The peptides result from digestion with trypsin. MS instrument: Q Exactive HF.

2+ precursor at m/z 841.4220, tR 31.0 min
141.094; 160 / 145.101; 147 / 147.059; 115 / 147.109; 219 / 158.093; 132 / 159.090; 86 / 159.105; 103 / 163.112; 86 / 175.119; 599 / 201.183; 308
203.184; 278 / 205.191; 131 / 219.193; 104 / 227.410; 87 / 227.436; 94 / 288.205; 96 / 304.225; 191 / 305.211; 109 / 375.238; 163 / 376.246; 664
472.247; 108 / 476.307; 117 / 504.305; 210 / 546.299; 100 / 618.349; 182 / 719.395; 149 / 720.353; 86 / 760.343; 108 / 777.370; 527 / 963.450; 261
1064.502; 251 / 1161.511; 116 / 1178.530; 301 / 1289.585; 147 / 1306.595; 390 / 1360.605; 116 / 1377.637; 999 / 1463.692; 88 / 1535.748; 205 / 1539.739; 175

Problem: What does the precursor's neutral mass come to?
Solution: Take the m/z, subtract 1.00728, multiply what remains by 2, and you get 1680.829 Da.

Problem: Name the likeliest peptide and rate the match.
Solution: [iTRAQ8plex]-AQNTWGC[Propionamide]GNSLR, fairly high

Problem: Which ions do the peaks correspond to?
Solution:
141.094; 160 [?] / 145.101; 147 [?] / 147.059; 115 [?] / 147.109; 219 [?] / 158.093; 132 [y1-NH3] / 159.090; 86 [immonium W] / 159.105; 103 [?] / 163.112; 86 [?] / 175.119; 599 [y1] / 201.183; 308 [?]
203.184; 278 [?] / 205.191; 131 [?] / 219.193; 104 [?] / 227.410; 87 [?] / 227.436; 94 [?] / 288.205; 96 [y2] / 304.225; 191 [?] / 305.211; 109 [whole tag] / 375.238; 163 [y3] / 376.246; 664 [b1]
472.247; 108 [y4-NH3] / 476.307; 117 [a2] / 504.305; 210 [b2] / 546.299; 100 [y5] / 618.349; 182 [b3] / 719.395; 149 [b4] / 720.353; 86 [y6] / 760.343; 108 [y7-NH3] / 777.370; 527 [y7] / 963.450; 261 [y8]
1064.502; 251 [y9] / 1161.511; 116 [y10-NH3] / 1178.530; 301 [y10] / 1289.585; 147 [b9-H2O] / 1306.595; 390 [y11] / 1360.605; 116 [?] / 1377.637; 999 [b10-NH3] / 1463.692; 88 [?] / 1535.748; 205 [?] / 1539.739; 175 [?]

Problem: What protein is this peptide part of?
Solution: Prelamin-A/C (A0A8C2NHG0), residues 516 to 527; the same sequence is also encoded elsewhere (other genes: 6).